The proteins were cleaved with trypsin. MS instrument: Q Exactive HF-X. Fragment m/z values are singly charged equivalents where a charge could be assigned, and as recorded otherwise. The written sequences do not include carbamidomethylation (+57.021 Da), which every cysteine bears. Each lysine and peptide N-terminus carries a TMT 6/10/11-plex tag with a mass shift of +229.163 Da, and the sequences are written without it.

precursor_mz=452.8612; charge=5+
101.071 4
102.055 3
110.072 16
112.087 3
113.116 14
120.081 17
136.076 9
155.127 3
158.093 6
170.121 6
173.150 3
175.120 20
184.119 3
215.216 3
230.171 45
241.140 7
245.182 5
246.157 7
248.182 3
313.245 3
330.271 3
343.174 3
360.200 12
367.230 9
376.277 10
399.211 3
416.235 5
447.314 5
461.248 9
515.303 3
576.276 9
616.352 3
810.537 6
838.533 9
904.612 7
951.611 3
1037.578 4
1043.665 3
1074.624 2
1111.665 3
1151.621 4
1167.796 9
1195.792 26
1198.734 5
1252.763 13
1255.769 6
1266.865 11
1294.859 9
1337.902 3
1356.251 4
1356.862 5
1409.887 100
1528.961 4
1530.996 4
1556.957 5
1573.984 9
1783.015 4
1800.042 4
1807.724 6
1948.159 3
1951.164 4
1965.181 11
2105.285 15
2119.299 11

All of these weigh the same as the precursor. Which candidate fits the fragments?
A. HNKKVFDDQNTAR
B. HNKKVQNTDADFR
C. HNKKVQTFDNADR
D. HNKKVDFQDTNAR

Option D.

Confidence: secure
Annotated peaks:
| m/z | ion |
|---|---|
| 175.12 | y1 |
| 246.16 | y2 |
| 360.20 | y3 |
| 461.25 | y4 |
| 576.28 | y5 |
| 367.23 | b1 |
| 184.12 | b1²⁺ |
| 241.14 | b2²⁺ |
| 838.53 | b3 |
| 1195.79 | b4 |
| 1294.86 | b5 |
| 1409.89 | b6 |
| 1556.96 | b7 |
| 1800.04 | b9 |
| 158.09 | y1-NH3 |
| 343.17 | y3-NH3 |
| 1783.02 | b9-NH3 |
| 810.54 | a3 |
| 1167.80 | a4 |
| 1266.87 | a5 |
| 1528.96 | a7 |
| 101.07 | immonium Q |
| 110.07 | immonium H |
| 112.09 | immonium R-NH3 |
| 120.08 | immonium F |
| 230.17 | tag ion |